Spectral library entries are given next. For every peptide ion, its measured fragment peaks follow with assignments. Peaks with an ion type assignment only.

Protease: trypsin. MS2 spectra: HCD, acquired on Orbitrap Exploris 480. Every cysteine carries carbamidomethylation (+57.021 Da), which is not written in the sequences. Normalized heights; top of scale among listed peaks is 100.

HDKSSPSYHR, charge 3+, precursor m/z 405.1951
mz:110.07 int:100 <imm. H>
mz:136.08 int:13 <imm. Y>
mz:175.12 int:43 <y1>
mz:225.61 int:12 <b4-H2O^2>
mz:253.09 int:29 <b2>
mz:312.18 int:24 <y2>
mz:330.17 int:27 <y5^2>
mz:361.17 int:9 <b7-H2O^2>
mz:475.24 int:41 <y3>
mz:555.25 int:10 <b5>
mz:562.27 int:83 <y4>
mz:659.32 int:22 <y5>
Reliability: secure, 99%

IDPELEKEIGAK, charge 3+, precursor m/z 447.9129
mz:129.07 int:17 <internal-GA>
mz:129.10 int:100 <y1-H2O>
mz:130.09 int:25 <y1-NH3>
mz:147.11 int:78 <y1>
mz:199.11 int:47 <internal-PE-CO>
mz:201.12 int:78 <a2>
mz:209.09 int:36 <internal-PE-H2O>
mz:227.10 int:71 <internal-PE>
mz:229.12 int:49 <b2>
mz:258.14 int:47 <y3-NH3>
mz:275.17 int:25 <y3>
mz:342.13 int:22 <internal-DPE>
mz:388.26 int:22 <y4>
mz:469.23 int:13 <b8-NH3^2>
mz:499.29 int:14 <y5-H2O>
mz:499.78 int:12 <y9-H2O^2>
mz:508.78 int:14 <y9^2>
mz:517.30 int:13 <y5>
mz:557.31 int:97 <y10^2>
mz:614.82 int:21 <y11^2>
mz:645.39 int:26 <y6>
mz:774.44 int:48 <y7>
mz:887.52 int:69 <y8>
mz:1016.56 int:23 <y9>
Reliability: secure, 99%